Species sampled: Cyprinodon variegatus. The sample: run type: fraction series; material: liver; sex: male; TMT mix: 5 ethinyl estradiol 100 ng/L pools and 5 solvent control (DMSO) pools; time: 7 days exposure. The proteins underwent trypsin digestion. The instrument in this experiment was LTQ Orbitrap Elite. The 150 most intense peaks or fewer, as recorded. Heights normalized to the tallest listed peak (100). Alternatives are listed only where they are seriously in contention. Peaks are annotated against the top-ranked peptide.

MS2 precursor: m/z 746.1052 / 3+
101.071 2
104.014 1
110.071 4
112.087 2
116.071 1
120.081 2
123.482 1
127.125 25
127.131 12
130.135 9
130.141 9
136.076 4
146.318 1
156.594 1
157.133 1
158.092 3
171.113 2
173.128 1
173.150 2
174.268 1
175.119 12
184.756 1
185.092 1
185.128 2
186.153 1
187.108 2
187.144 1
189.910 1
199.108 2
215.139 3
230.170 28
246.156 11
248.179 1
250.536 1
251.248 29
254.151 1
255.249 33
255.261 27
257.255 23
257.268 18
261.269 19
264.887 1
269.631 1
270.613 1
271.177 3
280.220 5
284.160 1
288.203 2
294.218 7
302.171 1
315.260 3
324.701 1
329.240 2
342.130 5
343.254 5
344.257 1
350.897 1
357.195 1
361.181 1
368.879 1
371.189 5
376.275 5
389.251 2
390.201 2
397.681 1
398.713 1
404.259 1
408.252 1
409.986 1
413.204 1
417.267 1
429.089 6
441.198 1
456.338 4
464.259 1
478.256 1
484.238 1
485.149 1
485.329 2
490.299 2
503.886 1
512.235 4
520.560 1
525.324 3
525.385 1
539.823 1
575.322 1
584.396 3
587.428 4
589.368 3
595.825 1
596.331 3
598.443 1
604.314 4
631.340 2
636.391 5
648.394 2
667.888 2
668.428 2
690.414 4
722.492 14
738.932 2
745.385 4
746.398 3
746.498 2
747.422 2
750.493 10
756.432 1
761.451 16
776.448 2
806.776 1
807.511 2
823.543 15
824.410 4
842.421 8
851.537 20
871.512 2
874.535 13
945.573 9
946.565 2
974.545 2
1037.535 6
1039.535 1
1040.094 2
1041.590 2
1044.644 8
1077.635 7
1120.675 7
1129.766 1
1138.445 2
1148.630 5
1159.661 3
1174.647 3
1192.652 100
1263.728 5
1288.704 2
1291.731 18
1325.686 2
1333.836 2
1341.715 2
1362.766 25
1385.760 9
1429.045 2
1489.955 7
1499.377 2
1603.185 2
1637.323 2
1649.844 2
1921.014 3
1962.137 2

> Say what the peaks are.
175.119 = y1, 288.203 = y2, 389.251 = y3, 490.299 = y4, 589.368 = y5, 690.414 = y6, 761.451 = y7, 874.535 = y8, 945.573 = y9, 1044.644 = y10, 1159.661 = y11, 1288.704 = y12, 1385.760 = y13, 587.428 = b1, 294.218 = b1++, 750.493 = b2, 851.537 = b3, 1077.635 = b5, 1192.652 = b6, 1291.731 = b7, 1362.766 = b8, 158.092 = y1-NH3, 271.177 = y2-NH3, 417.267 = b3-H2O++, 1174.647 = b6-H2O, 722.492 = a2, 823.543 = a3, 1263.728 = a7, 157.133 = internal AI-CO, 171.113 = internal VA, 185.128 = internal AI, 187.144 = internal TL-CO, 199.108 = internal TP, 215.139 = internal TL, 284.160 = internal TVT-H2O, 302.171 = internal TVT, 342.130 = internal PED, 441.198 = internal PEDV, 512.235 = internal PEDVA, 112.087 = imm. R-NH3, 136.076 = imm. Y, 230.170 = cleaved tag, 127.125 = reporter ion, 127.131 = reporter ion, 130.135 = reporter ion, 130.141 = reporter ion

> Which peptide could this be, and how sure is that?
[+229.1629]-K[+229.1629]YTPEDVAIATVTTLR, confident, 99%

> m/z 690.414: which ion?
The ion y6 gives the peak at m/z 690.414; it corresponds to the last 6 residues (TVTTLR), charge 1+.

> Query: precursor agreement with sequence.
Theoretical m/z = 746.1033, thus error = +2.6 ppm.

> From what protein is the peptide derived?
Fructose-bisphosphate aldolase (A0A3Q2EIU3), residues 244 to 259 (not unique: other genes encoding it, 1).

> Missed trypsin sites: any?
n = 1; after K1.